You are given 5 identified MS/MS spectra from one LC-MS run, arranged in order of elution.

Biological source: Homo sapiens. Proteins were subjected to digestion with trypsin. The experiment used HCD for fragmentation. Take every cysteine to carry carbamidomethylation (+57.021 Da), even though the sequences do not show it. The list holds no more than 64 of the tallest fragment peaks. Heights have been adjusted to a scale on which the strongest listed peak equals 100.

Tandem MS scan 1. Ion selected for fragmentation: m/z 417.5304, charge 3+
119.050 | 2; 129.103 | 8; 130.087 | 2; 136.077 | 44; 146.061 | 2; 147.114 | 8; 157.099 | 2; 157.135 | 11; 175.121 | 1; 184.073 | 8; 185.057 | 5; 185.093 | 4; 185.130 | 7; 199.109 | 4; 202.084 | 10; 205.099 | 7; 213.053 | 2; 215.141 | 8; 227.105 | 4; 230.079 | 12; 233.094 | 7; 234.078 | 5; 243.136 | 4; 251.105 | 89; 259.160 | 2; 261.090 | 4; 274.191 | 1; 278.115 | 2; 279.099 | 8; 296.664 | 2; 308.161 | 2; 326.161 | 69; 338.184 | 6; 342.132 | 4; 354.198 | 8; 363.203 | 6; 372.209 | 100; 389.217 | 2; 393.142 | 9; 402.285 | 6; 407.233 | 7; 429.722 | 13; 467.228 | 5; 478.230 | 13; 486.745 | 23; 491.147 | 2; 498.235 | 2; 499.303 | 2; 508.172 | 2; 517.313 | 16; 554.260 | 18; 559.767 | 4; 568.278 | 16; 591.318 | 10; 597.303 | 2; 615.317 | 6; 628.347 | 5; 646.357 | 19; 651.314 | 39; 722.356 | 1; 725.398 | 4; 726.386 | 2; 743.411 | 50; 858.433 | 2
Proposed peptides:
* N[Deamidated]YNDPEDRVK	very high
Error: +9.5 ppm; Source protein: Alpha-1,3-mannosyl-glycoprotein 4-beta-N-acetylglucosaminyltransferase C (MGAT4C, Q9UBM8); Protein positions: 188-197; Observed mass: 1249.569 Da
Identified fragments:
129.103  y1-H2O
130.087  y1-NH3
136.077  imm Y
147.114  y1
199.109  PE-CO internal
202.084  ND-CO internal
227.105  PE internal
230.079  ND internal
251.105  a2
259.160  y4^2
261.090  b2-H2O
278.115  YN internal
279.099  b2
342.132  DPE internal
363.203  y6-H2O^2
372.209  y6^2
393.142  b3
402.285  y3
429.722  y7^2
478.230  y8-NH3^2
486.745  y8^2
491.147  b4-NH3
498.235  PEDR internal
499.303  y4-H2O
508.172  b4
517.313  y4
559.767  y9-NH3^2
568.278  y9^2
597.303  PEDRV internal
628.347  y5-H2O
646.357  y5
725.398  y6-H2O
726.386  y6-NH3
743.411  y6
858.433  y7

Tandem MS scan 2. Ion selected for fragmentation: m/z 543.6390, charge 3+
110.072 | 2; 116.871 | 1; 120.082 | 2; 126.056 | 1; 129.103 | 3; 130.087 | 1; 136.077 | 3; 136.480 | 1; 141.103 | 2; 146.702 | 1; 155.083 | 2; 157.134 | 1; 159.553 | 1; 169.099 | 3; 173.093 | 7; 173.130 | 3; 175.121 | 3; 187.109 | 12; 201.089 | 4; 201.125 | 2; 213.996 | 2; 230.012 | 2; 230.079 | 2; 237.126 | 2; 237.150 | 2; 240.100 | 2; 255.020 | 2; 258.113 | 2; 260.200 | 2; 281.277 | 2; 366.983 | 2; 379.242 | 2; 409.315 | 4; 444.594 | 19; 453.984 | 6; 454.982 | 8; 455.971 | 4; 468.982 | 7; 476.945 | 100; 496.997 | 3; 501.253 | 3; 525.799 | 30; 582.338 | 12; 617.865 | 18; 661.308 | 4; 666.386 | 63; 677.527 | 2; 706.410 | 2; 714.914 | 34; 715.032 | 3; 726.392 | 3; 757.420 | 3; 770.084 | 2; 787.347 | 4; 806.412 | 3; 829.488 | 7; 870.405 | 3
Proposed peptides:
* AEPPALPARPASAPQR	high
Error: +9.6 ppm; Source protein: Glucoside xylosyltransferase 2 (GXYLT2, A0PJZ3); Protein positions: 30-45; Observed mass: 1627.895 Da
Identified fragments:
141.103  PA-CO internal
169.099  PA internal
173.093  a2
175.121  y1
201.089  b2
444.594  y13^3
476.945  y14^3
525.799  y10^2
582.338  y11^2
617.865  y12^2
666.386  y13^2
706.410  y14-NH3^2
714.914  y14^2
726.392  y7

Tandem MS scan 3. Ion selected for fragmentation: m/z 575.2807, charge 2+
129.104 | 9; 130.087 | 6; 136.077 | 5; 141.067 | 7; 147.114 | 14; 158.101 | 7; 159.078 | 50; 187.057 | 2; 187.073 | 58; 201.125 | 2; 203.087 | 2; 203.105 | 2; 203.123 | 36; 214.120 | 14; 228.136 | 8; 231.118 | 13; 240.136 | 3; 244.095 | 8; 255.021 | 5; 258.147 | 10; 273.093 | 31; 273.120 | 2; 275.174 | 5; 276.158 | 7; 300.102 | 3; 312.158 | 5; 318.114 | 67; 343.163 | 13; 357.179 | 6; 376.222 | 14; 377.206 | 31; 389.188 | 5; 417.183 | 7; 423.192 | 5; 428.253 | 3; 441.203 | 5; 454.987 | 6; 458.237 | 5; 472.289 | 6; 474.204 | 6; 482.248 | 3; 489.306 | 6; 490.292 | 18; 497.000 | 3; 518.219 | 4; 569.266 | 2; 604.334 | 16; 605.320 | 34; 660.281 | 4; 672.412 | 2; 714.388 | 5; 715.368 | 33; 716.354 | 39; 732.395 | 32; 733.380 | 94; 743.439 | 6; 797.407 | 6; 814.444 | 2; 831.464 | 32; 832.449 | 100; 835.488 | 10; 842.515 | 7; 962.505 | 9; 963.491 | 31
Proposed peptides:
* DAMVQDITQ[Deamidated]K	high
Error: +7.4 ppm; Source protein: Alpha-1,3-mannosyl-glycoprotein 4-beta-N-acetylglucosaminyltransferase C (MGAT4C, Q9UBM8); Protein positions: 150-159; Observed mass: 1148.547 Da
Identified fragments:
129.104  y1-H2O
130.087  y1-NH3
147.114  y1
159.078  a2
187.073  b2
203.087  AM internal
203.123  MV-CO internal
228.136  VQ internal
231.118  MV internal
244.095  QD internal
258.147  y2-H2O
276.158  y2
300.102  b3-H2O
318.114  b3
343.163  VQD internal
357.179  QDI internal
377.206  y3
389.188  a4
417.183  b4
474.204  MVQD internal
482.248  y8^2
490.292  y4
605.320  y5
715.368  y6-H2O
716.354  y6-NH3
733.380  y6
814.444  y7-H2O
832.449  y7
963.491  y8

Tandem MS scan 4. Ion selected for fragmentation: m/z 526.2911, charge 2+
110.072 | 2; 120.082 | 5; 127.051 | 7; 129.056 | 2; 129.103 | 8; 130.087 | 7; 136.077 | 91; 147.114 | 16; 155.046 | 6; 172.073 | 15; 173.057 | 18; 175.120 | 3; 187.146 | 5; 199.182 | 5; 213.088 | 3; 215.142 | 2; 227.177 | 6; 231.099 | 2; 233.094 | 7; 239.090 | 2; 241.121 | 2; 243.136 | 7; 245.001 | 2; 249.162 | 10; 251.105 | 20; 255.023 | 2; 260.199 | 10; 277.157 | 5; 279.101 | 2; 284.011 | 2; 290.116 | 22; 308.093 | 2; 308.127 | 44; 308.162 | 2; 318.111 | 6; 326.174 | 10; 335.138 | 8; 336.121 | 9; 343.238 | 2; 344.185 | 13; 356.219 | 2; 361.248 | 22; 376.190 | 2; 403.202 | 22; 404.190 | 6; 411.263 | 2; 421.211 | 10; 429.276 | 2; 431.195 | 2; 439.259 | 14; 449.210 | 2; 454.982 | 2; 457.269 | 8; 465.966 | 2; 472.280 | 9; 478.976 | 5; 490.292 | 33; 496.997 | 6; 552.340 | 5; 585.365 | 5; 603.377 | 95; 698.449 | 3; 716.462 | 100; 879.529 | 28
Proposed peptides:
* GN[Deamidated]YLLETIK	very high
Error: +7.5 ppm; Source protein: Alpha-1,3-mannosyl-glycoprotein 4-beta-N-acetylglucosaminyltransferase C (MGAT4C, Q9UBM8); Protein positions: 113-121; Observed mass: 1050.568 Da
Identified fragments:
129.103  y1-H2O
130.087  y1-NH3
136.077  imm Y
147.114  y1
155.046  b2-H2O
173.057  b2
187.146  TI-CO internal
199.182  LL-CO internal
213.088  ET-H2O internal
215.142  TI internal
227.177  LL internal
231.099  ET internal
243.136  LE internal
249.162  YL-CO internal
251.105  N[Deamidated]Y-CO internal
260.199  y2
277.157  YL internal
279.101  N[Deamidated]Y internal
308.127  a3
318.111  b3-H2O
326.174  LET-H2O internal
336.121  b3
343.238  y3-H2O
344.185  LET internal
356.219  LLE internal
361.248  y3
421.211  a4
431.195  b4-H2O
449.210  b4
457.269  LLET internal
472.280  y4-H2O
490.292  y4
585.365  y5-H2O
603.377  y5
698.449  y6-H2O
716.462  y6
879.529  y7

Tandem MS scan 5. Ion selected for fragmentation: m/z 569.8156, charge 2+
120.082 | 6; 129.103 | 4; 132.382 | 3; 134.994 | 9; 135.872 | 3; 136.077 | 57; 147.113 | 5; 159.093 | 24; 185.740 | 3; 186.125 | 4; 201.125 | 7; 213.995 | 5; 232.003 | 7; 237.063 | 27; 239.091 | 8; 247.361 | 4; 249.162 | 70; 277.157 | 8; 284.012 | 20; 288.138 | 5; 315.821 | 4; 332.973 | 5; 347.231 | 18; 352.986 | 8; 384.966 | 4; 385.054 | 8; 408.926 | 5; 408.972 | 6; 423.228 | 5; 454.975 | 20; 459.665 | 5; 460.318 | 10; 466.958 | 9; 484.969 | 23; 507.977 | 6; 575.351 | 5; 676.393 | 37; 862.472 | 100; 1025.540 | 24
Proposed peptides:
* IYWTDISLK	very high
Error: +8.5 ppm; Source protein: Low-density lipoprotein receptor-related protein 6 (LRP6, O75581); Protein positions: 676-684; Observed mass: 1137.617 Da
Identified fragments:
129.103  y1-H2O
136.077  imm Y
147.113  y1
159.093  imm W
201.125  IS internal
249.162  a2
277.157  b2
288.138  WT internal
347.231  y3
423.228  y7-NH3^2
460.318  y4
575.351  y5
676.393  y6
862.472  y7
1025.540  y8